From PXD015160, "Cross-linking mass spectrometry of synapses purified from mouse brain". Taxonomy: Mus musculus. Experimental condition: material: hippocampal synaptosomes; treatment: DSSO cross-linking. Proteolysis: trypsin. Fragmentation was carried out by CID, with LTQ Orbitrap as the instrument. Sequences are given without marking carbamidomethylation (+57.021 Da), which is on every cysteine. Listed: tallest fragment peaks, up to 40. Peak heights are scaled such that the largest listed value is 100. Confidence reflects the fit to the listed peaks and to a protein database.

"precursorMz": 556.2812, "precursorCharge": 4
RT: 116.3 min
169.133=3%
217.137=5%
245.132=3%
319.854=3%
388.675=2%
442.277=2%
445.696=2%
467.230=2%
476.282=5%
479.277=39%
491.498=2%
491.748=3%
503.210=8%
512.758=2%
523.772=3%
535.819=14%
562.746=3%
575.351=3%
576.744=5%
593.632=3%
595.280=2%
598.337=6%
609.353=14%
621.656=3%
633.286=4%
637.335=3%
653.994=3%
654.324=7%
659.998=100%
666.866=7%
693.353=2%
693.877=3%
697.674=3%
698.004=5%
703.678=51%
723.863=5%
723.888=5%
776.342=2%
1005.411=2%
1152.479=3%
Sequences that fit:
- IMDRMENDFLPSLELSRR (very likely)
Formula: C94H156N28O30S2 | Intensity explained: 80% | Bond coverage: 8 of 17 | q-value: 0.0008 | From protein: Inositol polyphosphate 5-phosphatase OCRL (Ocrl, Q6NVF0) | Protein's organism: Mus musculus | Observed mass: 2221.096 Da | Order not shown by the fragments: R4-E6, P11-R18
Labelled peaks: a2 217.137, b2 245.132, y8+++ 319.854, b6++ 388.675, b7++ 445.696, y8++ 479.277, b8++ 503.210, y9++ 535.819, b9++ 576.744, y10++ 609.353, y15+++ 621.656, b10++ 633.286, y16+++ 659.998, y11++ 666.866, y17+++ 703.678, y12++ 723.888, b6 776.342, b8 1005.411, b9 1152.479